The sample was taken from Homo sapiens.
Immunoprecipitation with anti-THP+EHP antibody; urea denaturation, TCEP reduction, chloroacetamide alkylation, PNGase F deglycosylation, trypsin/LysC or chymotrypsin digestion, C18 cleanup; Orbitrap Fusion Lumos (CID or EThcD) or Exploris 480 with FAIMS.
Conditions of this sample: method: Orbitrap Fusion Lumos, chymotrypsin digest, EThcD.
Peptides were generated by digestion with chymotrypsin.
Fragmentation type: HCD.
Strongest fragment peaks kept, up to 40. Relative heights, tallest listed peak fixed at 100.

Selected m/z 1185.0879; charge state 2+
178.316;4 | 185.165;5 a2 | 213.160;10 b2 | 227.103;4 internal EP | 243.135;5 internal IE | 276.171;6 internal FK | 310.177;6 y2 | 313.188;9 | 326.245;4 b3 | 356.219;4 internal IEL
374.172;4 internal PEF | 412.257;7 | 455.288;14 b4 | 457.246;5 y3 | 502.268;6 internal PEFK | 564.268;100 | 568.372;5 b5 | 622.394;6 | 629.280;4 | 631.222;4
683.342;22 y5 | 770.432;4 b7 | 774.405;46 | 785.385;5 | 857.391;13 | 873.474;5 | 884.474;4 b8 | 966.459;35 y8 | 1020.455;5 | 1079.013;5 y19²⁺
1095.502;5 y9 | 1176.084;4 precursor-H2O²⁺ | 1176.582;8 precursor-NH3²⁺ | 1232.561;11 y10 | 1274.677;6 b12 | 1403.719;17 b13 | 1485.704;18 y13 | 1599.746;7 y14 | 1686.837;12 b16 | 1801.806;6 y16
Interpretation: LVIELSDNPGVHEPGEPEFKY (99%)
Modifications: none | Elemental formula: C108H161N25O35 | Theoretical neutral mass: 2368.1587 Da | Error: +1.1 ppm | Explained intensity: 54% | Backbone bonds with an ion: 12 of 20 | Observed mass: 2368.161 Da